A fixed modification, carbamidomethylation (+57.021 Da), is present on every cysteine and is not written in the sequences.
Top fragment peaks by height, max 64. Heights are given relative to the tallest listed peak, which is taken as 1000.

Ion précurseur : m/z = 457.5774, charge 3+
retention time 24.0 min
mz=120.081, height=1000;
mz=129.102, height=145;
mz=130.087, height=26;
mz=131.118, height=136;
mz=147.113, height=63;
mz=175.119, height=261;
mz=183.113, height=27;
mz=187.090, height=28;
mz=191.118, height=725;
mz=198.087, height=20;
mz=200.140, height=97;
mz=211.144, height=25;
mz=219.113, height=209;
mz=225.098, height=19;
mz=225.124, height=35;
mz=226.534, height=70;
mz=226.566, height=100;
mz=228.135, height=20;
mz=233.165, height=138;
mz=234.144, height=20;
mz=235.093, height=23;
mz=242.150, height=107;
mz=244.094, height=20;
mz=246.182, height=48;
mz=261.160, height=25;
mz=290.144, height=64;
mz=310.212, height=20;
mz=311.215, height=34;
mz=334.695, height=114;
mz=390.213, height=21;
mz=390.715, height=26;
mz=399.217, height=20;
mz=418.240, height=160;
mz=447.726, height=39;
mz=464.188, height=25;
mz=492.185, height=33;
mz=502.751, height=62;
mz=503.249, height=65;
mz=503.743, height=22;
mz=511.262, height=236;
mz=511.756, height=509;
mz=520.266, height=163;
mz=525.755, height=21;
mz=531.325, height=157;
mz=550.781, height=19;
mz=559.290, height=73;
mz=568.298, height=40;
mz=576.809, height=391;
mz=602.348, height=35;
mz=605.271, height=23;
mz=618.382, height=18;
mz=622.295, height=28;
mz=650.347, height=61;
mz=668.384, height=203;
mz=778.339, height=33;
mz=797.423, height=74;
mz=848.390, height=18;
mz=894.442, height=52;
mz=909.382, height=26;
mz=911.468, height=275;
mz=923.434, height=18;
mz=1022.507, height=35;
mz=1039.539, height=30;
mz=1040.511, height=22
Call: AFLQNEHLKDR - 0.99
Modifications: none
Elemental formula: C60H95N19O18
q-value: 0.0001
Source protein: sucrose-phosphate synthase (Ferpe_0508, H9UAV3)
Position in protein: 282-292
Species: Fervidobacterium pennivorans
Measured neutral mass: 1369.710 Da
Order taken from the database: none
Interpreted peaks: imm. F 120.08, y1 175.12, a2 191.12, b2 219.11, int FL-28 233.17, int LQ 242.15, int NE 244.09, int FL 261.16, y2 290.14, y5^2 334.70, y6-18^2 390.21, y6^2 399.22, y3 418.24, y7-17^2 447.73, y8-18^2 511.26, y8-17^2 511.76, y8^2 520.27, y4 531.33, y9-17^2 568.30, y9^2 576.81, y10^2 650.35, y5 668.38, y6 797.42, y7-17 894.44, y7 911.47, y8-17 1022.51, y8 1039.54

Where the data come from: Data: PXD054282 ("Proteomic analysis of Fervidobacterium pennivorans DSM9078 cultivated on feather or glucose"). The specimen is from Fervidobacterium pennivorans DSM 9078. Sample details: strain: DSM 9078; genome: CP003260. Digestion: trypsin. The instrument in this experiment was Orbitrap Exploris 480.